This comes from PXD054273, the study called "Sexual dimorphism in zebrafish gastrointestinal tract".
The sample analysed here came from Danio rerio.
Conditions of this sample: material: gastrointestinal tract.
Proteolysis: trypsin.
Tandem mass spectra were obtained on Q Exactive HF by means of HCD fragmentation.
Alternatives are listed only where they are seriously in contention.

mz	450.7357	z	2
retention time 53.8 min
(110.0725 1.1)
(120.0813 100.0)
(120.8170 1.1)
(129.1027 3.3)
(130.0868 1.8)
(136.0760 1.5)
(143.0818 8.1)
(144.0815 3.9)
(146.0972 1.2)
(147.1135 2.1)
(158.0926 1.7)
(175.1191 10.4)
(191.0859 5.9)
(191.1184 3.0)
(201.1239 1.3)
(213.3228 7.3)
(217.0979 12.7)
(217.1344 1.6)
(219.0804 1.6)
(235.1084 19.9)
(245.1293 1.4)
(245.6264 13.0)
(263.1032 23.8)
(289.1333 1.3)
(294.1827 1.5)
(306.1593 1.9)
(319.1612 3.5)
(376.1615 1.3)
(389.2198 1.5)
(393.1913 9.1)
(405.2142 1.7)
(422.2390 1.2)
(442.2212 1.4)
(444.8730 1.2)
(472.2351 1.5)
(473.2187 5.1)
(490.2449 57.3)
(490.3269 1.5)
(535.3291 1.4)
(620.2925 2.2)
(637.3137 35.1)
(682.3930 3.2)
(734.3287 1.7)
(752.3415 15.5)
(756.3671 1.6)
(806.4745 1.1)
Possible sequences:
#1 SMFIQFK (confidence 98%)
Mods: none | Theoretical neutral mass: 899.4575 Da | Mass error: -0.7 ppm | Bond coverage: 5 of 6 | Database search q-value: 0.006 | Neutral mass: 899.457 Da
Ions assigned: y1 147.1135; y2 294.1827; y3 422.2390; y4 535.3291; y5 682.3930; b2 219.0804; y1-H2O 129.1027; y1-NH3 130.0868; y3-NH3 405.2142; a2 191.0859; prec-NH3++ 442.2212; FIQ internal 389.2198; immonium F 120.0813